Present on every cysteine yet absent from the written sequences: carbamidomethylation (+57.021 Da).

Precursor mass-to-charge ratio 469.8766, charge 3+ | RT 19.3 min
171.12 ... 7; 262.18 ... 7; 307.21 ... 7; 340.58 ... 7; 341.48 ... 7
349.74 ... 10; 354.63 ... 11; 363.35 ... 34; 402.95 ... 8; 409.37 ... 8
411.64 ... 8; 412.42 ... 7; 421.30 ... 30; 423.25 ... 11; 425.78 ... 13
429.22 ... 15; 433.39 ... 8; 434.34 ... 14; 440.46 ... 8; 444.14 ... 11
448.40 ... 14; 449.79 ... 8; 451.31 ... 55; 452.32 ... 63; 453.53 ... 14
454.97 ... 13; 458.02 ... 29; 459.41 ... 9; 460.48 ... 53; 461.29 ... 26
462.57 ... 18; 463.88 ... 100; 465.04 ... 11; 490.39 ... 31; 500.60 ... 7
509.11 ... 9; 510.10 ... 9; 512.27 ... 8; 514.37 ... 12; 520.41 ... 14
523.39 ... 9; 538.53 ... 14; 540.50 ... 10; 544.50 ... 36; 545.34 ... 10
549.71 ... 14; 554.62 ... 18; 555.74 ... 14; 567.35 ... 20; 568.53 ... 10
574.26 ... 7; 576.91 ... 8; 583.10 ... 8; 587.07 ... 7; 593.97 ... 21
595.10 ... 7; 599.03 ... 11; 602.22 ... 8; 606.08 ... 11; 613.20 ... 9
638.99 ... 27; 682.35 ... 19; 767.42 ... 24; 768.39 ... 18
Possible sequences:
  MCHPSIDGFTSR (prob. 99%)
Modified residues: only the fixed ones; Elemental formula: C58H90N18O19S2; Matched intensity: 29%; Cleavages seen: 8 of 11; Source protein: Carbamoyl-phosphate synthase [ammonia], mitochondrial (CPS1, A0A5F5PLR6); Residues: 831-842; Protein's organism: Equus caballus; Order taken from the database: C2-H3, P4-S5, S11-R12
Explained peaks: 262.18 (y2) | 307.21 (b5^2+) | 363.35 (y3) | 421.30 (b7^2+) | 429.22 (b3) | 449.79 (b8^2+) | 463.88 (precursor-H2O^3+) | 490.39 (y9^2+) | 523.39 (b9^2+) | 567.35 (y5) | 613.20 (b5) | 638.99 (y11^2+) | 682.35 (y6)

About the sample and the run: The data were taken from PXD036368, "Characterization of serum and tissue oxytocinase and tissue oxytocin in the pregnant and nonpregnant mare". Sample from Equus caballus. Tissue homogenized in RIPA buffer, SDS-PAGE, gel bands excised, in-gel trypsin digestion; nanoLC on PepMap C18 with a 60 min gradient, Orbitrap Fusion positive mode, DDA with CID ion-trap MS/MS. The protease here was trypsin. Which instrument? Orbitrap Fusion. Fragments were measured at unit resolution, so match them within 0.5 m/z.